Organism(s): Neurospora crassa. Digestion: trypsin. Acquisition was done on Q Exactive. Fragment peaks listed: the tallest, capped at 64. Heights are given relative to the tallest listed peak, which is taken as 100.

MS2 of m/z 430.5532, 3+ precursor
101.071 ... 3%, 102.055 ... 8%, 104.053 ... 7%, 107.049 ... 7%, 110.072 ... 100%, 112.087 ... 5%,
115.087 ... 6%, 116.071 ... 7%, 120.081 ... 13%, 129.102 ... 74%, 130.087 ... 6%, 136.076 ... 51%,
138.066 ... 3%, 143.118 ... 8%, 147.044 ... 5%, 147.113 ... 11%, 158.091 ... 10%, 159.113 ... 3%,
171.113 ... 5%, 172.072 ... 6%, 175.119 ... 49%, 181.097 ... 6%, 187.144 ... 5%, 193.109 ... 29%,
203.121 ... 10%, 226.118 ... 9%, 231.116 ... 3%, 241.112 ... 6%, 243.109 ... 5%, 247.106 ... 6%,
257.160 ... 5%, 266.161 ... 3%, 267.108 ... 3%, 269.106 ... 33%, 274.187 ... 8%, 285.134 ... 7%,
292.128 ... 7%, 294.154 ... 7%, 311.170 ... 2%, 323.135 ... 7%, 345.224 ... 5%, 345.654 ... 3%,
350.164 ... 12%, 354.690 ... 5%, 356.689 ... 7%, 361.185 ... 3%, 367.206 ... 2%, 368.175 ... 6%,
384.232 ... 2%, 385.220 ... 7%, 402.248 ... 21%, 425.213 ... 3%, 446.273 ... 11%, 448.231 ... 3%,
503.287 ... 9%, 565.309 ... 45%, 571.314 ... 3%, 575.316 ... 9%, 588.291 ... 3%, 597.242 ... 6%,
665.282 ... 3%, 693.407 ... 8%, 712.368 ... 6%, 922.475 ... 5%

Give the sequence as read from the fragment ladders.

The 3+ precursor at m/z 430.5532 corresponds to a neutral mass of 1288.638 Da.

y series | from C-terminus | start H2O + H+ (19.018):
y1 175.119: +156.101 = R
y2 274.187: +99.068 = V
y3 402.248: +128.061 = Q
y4 565.309: +163.061 = Y
y5 693.407: +128.098 = K
y7 922.475: +229.068 = possibly D + N (order not shown)
Gap from the last y ion to MH+: 367.17 = residues left unassigned

b series from the N-terminal end, starting value H+ (1.007):
b2 269.106: +268.099 = possibly H + M (order not shown)
b3 368.175: +99.069 = V
b5 597.242: +229.067 = possibly D + N (order not shown)

Reading, N- to C-terminus: <268.099>V<229.067>KYQVR (unresolved stretches are given as masses).

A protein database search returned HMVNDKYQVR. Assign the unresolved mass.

- HM: calculated 268.099, observed 268.099
- ND: calculated 229.070, observed 229.067
Peptide mass: 1288.635 Da (calculated).

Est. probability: 99%
Labelled peaks: y1 at 175.119 | y2 at 274.187 | y3 at 402.248 | y4 at 565.309 | y5 at 693.407 | y7 at 922.475 | b2 at 269.106 | b3 at 368.175 | b5 at 597.242 | y1-17 at 158.091 | y2-17 at 257.160 | y3-18 at 384.232 | y3-17 at 385.220 | b3-18 at 350.164 | a2 at 241.112 | internal-MV-28 at 203.121 | internal-MV at 231.116 | internal-YQ at 292.128 | immonium Q at 101.071 | immonium M at 104.053 | immonium H at 110.072 | immonium R-17 at 112.087 | immonium Y at 136.076